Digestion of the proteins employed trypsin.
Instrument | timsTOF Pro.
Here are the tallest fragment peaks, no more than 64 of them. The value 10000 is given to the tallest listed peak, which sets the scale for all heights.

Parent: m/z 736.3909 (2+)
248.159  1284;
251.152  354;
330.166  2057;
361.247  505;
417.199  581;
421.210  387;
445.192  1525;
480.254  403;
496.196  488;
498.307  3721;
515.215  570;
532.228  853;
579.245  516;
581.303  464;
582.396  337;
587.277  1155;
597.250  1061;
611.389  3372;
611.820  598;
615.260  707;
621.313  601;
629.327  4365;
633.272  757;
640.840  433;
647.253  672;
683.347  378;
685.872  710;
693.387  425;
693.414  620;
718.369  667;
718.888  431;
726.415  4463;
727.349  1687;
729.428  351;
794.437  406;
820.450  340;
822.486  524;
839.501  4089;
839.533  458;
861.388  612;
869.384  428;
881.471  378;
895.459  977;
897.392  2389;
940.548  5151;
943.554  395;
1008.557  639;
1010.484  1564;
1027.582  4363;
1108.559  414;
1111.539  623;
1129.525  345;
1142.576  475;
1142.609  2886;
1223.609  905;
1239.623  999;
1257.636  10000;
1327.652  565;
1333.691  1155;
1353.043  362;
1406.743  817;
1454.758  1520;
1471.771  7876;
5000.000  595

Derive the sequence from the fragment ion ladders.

The neutral mass of the precursor (m/z 736.3909, 2+) is 1470.767 Da.

y-ion ladder, read starting at the C-terminus, from H2O plus a proton (19.018):
y2 248.159: +229.141 = a gap that could be K + T
y3 361.247: +113.088 = L/I
y4 498.307: +137.060 = H
y5 611.389: +113.082 = L/I
y6 726.415: +115.026 = D
y7 839.501: +113.086 = L/I
y8 940.548: +101.047 = T
y9 1027.582: +87.034 = S
y10 1142.609: +115.027 = D
y11 1257.636: +115.027 = D
Step from the final y ion to the whole peptide (MH+): 214.14 = a gap that could be L/I + T

Take a proton (1.007) as the start and read the b series from the N-terminus:
b? 330.166: +329.159 = residues left unassigned
b? 445.192: +115.026 = D
b? 532.228: +87.036 = S
b? 633.272: +101.044 = T
b? 861.388: +228.116 = a gap that could be D + L/I, or E + V
b? 1111.539: +250.151 = a gap that could be H + L/I
Going from the last b ion to the whole peptide (MH+ minus water): 342.22 = residues left unassigned

The steps fix <gap 214.14>DDSTLDLHL<gap 229.141>, where a mass stands for residues that they leave open. Read L as L or I.

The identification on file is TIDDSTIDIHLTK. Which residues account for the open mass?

TI weighs 214.132, for the gap of 214.14.
TK weighs 229.143, for the gap of 229.141.
Its calculated mass is 1470.757 Da, and the precursor gives 1470.767.

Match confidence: firm, 99%
Assigned peaks:
y(2)+ 248.159
y(3)+ 361.247
y(4)+ 498.307
y(5)+ 611.389
y(6)+ 726.415
y(7)+ 839.501
y(8)+ 940.548
y(9)+ 1027.582
y(10)+ 1142.609
y(11)+ 1257.636
y(11)++ 629.327
y(12)++ 685.872
b(3)+ 330.166
b(4)+ 445.192
b(5)+ 532.228
b(6)+ 633.272
b(8)+ 861.388
b(10)+ 1111.539
y(7)-NH3+ 822.486
y(11)-H2O+ 1239.623
b(6)-H2O+ 615.260
a(4)+ 417.199
p+ 1471.771
internal IH 251.152